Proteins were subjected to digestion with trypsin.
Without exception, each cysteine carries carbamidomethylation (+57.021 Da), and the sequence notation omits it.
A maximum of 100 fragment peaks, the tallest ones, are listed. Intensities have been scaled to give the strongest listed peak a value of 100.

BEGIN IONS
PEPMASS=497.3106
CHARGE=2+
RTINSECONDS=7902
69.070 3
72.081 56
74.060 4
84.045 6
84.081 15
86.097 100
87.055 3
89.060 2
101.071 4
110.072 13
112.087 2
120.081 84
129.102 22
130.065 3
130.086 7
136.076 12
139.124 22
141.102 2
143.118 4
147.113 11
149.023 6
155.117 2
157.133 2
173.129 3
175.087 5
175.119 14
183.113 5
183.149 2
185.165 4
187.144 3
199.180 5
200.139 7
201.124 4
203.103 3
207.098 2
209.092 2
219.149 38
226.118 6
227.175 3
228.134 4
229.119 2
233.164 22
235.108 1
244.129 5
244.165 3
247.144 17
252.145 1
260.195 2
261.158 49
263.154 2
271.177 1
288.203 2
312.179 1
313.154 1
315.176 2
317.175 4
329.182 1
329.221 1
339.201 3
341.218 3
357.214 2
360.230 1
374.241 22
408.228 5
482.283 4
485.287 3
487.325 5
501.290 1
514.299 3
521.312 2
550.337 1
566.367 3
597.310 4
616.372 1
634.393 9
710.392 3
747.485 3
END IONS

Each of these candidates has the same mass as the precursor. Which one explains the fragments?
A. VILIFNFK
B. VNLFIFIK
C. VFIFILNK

C (VFIFILNK). Matched b and y fragment ions: 2 for A, 2 for B and 9 for C.

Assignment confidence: very high
Annotated peaks: immonium V = 72.081, immonium K-NH3 = 84.081, immonium L/I = 86.097, immonium N = 87.055, immonium F = 120.081, y1-H2O = 129.102, y1-NH3 = 130.086, y1 = 147.113, IL-CO internal = 199.180, LN-CO internal = 200.139, a2 = 219.149, IL internal = 227.175, LN internal = 228.134, y2-NH3 = 244.129, y4++ = 244.165, b2 = 247.144, y2 = 261.158, ILN internal = 341.218, y3-NH3 = 357.214, b3 = 360.230, y3 = 374.241, FIF internal = 408.228, y4 = 487.325, FIFI internal = 521.312, y5 = 634.393, y6 = 747.485